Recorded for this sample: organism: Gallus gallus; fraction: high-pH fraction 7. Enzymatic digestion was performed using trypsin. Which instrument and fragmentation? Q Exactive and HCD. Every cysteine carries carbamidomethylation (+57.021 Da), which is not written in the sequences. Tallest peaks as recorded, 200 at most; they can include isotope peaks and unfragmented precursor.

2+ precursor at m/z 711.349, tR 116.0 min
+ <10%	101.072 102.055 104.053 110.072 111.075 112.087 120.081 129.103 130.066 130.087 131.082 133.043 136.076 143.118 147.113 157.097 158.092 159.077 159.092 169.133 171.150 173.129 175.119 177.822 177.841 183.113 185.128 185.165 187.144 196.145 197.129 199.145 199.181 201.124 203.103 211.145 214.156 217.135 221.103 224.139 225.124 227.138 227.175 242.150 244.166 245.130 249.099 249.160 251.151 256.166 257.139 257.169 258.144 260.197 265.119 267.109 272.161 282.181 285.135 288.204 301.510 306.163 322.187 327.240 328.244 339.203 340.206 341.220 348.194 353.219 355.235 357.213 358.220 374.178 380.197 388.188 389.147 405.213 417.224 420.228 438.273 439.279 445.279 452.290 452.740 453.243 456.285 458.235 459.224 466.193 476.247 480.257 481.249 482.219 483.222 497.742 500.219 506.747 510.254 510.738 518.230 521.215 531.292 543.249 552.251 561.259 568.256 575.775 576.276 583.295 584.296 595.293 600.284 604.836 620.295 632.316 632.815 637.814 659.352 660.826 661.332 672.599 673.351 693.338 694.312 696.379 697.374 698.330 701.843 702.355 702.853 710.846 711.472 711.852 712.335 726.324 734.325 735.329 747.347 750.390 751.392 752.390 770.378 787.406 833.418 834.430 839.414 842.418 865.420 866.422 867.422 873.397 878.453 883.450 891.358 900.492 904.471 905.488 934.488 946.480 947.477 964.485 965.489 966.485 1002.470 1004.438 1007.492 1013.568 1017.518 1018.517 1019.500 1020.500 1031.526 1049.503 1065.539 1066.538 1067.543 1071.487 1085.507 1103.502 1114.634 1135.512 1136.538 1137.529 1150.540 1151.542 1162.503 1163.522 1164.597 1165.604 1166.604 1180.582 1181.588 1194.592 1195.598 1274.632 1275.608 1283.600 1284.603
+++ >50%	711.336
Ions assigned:
m/z 147.113: y1
m/z 260.197: y2
m/z 420.228: y3
m/z 583.295: y4
m/z 696.379: y5
m/z 417.224: y6²⁺
m/z 904.471: y7
m/z 452.740: y7²⁺
m/z 1019.500: y8
m/z 510.254: y8²⁺
m/z 1150.540: y9
m/z 575.775: y9²⁺
m/z 632.316: y10²⁺
m/z 660.826: y11²⁺
m/z 159.077: b2
m/z 272.161: b3
m/z 518.230: b5
m/z 726.324: b7
m/z 839.414: b8
m/z 1002.470: b9
m/z 1162.503: b10
m/z 129.103: y1-H2O
m/z 130.087: y1-NH3
m/z 500.219: b5-H2O
m/z 131.082: a2
m/z 244.166: a3
m/z 698.330: a7
m/z 322.187: int(AHL)
m/z 104.053: Imm-M
m/z 110.072: Imm-H
m/z 133.043: Imm-C(cam)
m/z 136.076: Imm-Y
m/z 111.075: Imm-H M+1
m/z 453.243: y7²⁺ M+1
m/z 576.276: y9²⁺ M+1
m/z 584.296: y4 M+1
m/z 632.815: y10²⁺ M+1
m/z 661.332: y11²⁺ M+1
m/z 1020.500: y8 M+1
m/z 1151.542: y9 M+1
Candidate peptides:
1. TGLMDAHLYCLK [confident]
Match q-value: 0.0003
Probable co-eluting peptide: VGVVTVDGGGVSFAR, 2+, precursor 710.39. Ions: b2 157.097, y1 175.119, b3 256.166, b4 355.235, b5 456.285, y4 480.257, y8 750.390, y9 865.420, y10 964.485, y11 1065.539, y12 1164.597